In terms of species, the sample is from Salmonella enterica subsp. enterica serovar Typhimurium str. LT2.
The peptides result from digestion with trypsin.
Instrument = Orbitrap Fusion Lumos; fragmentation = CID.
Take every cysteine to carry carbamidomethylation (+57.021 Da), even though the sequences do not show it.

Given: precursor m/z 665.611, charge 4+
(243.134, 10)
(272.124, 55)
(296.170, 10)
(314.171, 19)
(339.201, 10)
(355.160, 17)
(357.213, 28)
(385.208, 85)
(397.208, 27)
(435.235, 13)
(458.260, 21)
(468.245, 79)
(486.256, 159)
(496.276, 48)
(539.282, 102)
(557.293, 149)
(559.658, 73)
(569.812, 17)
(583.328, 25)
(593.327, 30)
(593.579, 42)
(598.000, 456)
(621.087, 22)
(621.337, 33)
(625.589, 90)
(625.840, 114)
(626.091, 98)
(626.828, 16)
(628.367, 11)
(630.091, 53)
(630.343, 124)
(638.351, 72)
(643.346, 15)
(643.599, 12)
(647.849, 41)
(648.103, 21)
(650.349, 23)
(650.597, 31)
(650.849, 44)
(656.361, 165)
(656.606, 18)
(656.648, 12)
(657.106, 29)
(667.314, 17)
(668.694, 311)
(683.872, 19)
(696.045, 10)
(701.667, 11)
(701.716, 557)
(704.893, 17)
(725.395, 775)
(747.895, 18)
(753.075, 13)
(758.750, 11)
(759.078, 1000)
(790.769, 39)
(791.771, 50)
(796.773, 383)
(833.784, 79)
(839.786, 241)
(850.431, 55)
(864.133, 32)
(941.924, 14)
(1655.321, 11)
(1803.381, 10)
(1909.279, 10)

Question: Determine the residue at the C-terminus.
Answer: R = arginine.

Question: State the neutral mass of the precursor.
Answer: 2658.415 Da, the result of (m/z minus 1.00728) times 4.

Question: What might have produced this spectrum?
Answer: AAELTAVPDDRILEIYNALRPYR (99%)

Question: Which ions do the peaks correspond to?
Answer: 435.235 (y(3) +PYR); 296.170 (y(4)++ +R); 583.328 (y(9)++); 647.849 (y(10)++ +E); 559.658 (y(13)+++ +RIL); 598.000 (y(14)+++ +D); 668.694 (y(16)+++ +PD); 701.716 (y(17)+++ +V); 725.395 (y(18)+++ +A); 759.078 (y(19)+++ +T); 796.773 (y(20)+++ +L); 839.786 (y(21)+++ +E); 630.091 (y(21)++++); 272.124 (b(3) +AAE); 385.208 (b(4) +L); 486.256 (b(5) +T); 557.293 (b(6) +A); 656.361 (b(7) +V); 626.828 (b(12)++); 747.895 (b(14)++ +LE); 468.245 (b(5)-H2O); 539.282 (b(6)-H2O); 638.351 (b(7)-H2O); 850.431 (b(9)-H2O); 357.213 (a(4)); 458.260 (a(5)); 628.367 (a(7)); 243.134 (int. EL); 314.171 (int. AEL); 630.343 (y(21)++++ isotope)